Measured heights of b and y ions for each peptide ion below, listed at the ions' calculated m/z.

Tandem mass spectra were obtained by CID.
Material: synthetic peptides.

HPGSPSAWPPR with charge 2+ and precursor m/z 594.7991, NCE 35
526.27, 100 = y10 2+
954.48, 82 = y9
235.12, 47 = b2
897.46, 15 = y8
563.26, 15 = b6
369.22, 14 = y3
272.17, 12 = y2
1051.53, 11 = y10
810.43, 10 = y7
555.30, 6 = y4
820.37, 5 = b8
713.37, 5 = y6
379.17, 5 = b4
405.72, 4 = y7 2+
449.23, 3 = y8 2+
917.43, 3 = b9
459.22, 3 = b9 2+
476.23, 3 = b5
175.12, 3 = y1
282.13, 2 = b6 2+
1014.48, 2 = b10
357.19, 1 = y6 2+
634.29, 1 = b7
410.69, 1 = b8 2+
292.14, 1 = b3
626.34, 1 = y5

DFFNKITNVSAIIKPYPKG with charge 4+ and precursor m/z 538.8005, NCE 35
694.40, 100 = y13 2+
263.10, 78 = b2
643.88, 59 = y12 2+
463.27, 43 = y13 3+
433.72, 43 = b7 2+
493.81, 38 = y9 2+
458.29, 35 = y8 2+
586.86, 32 = y11 2+
500.96, 26 = y14 3+
524.21, 20 = b4
652.31, 20 = b5
866.44, 19 = b7
561.30, 19 = y5
490.75, 18 = b8 2+
410.17, 17 = b3
802.48, 17 = y7
464.25, 16 = y4
765.39, 15 = b6
689.40, 14 = y6
583.80, 12 = b10 2+
750.94, 11 = y14 2+
619.31, 11 = b11 2+
383.20, 10 = b6 2+
543.66, 9 = y15 3+
391.57, 9 = y11 3+
980.48, 9 = b8
401.74, 8 = y7 2+
301.19, 8 = y3
650.36, 7 = b17 3+
358.55, 6 = y10 3+
345.20, 5 = y6 2+
915.57, 5 = y8
329.54, 4 = y9 3+
563.65, 4 = b15 3+
618.00, 3 = b16 3+
814.99, 3 = y15 2+
281.16, 3 = y5 2+
268.17, 3 = y7 3+
796.45, 3 = b14 2+
945.55, 2 = y17 2+
732.40, 2 = b13 2+
326.66, 2 = b5 2+
230.47, 1 = y6 3+
204.13, 1 = y2
926.50, 1 = b16 2+
1079.55, 1 = b9
540.28, 1 = b9 2+
986.60, 1 = y9
1073.64, 1 = y10
537.32, 1 = y10 2+
305.86, 1 = y8 3+
1237.62, 1 = b11
1172.70, 1 = y11
1350.71, 1 = b12
1166.58, 1 = b10

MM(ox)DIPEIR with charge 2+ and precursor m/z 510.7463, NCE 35
742.41, 100 = y6
288.20, 59 = y2
394.11, 35 = b3
279.08, 20 = b2
445.23, 18 = y7 2+
627.38, 17 = y5
733.29, 13 = b6
889.44, 10 = y7
175.12, 9 = y1
846.37, 7 = b7
514.30, 5 = y4
417.25, 3 = y3
604.25, 1 = b5
257.65, 1 = y4 2+
314.19, 1 = y5 2+